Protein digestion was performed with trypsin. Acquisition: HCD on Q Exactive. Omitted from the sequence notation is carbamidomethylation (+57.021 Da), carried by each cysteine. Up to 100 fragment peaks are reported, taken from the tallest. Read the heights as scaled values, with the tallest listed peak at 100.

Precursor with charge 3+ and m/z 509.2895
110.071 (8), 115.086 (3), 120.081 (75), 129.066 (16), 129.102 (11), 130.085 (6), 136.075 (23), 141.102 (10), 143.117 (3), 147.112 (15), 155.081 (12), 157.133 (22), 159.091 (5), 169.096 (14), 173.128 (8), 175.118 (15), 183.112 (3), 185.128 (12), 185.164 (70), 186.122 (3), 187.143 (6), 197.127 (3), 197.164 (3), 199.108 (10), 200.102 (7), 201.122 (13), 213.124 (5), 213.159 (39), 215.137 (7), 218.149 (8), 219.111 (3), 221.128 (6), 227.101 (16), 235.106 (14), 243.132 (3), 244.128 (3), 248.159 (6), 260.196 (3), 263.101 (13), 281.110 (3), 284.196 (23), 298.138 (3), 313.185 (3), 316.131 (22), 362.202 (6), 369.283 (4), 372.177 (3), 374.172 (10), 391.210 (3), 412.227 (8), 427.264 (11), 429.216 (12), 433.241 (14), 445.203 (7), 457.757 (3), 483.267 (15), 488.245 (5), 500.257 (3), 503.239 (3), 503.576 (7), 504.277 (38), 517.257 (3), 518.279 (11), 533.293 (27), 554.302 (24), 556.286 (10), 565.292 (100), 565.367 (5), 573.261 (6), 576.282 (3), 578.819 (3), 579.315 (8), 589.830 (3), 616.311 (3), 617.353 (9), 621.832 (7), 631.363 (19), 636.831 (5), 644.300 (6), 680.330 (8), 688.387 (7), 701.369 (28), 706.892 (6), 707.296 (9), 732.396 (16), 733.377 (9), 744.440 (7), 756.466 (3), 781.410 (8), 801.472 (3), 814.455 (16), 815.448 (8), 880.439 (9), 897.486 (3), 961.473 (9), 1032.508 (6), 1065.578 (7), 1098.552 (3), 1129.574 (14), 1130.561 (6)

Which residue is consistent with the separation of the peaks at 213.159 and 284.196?
The two peaks differ by 71.037; this matches alanine (A), residue mass 71.037.

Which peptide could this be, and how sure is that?
1. VLAIPAM(ox)LFAAGHAK (90%)
2. VIALPAM(ox)LFAAGHAK (10%)

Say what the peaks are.
y1+ +K (147.112), y2+ +A (218.149), y4+ +GH (412.227), y5+ +A (483.267), y6+ +A (554.302), y7+ +F (701.369), y8+ +L (814.455), y11+ +PAM(ox) (1129.574), y11++ (565.292), y12++ +I (621.832), b2+ +VL (213.159), b3+ +A (284.196), b6+ +IPA (565.367), y1-H2O+ (129.102), y1-NH3+ (130.085), y2-NH3+ (201.122), y9-CH4SO+ (897.486), y11-CH4SO+ (1065.578), y11-CH4SO++ (533.293), y12-CH4SO++ (589.830), a2+ (185.164), int(AG) (129.066), int(PA-CO) (141.102), int(LA-CO) (157.133), int(PA) (169.096), int(LA) (185.128), int(AAG) (200.102), int(FA) (219.111), int(PAM(ox)) (316.131), int(IPAM(ox)) (429.216), int(PAM(ox)LF) (576.282), Imm-H (110.071), Imm-F (120.081)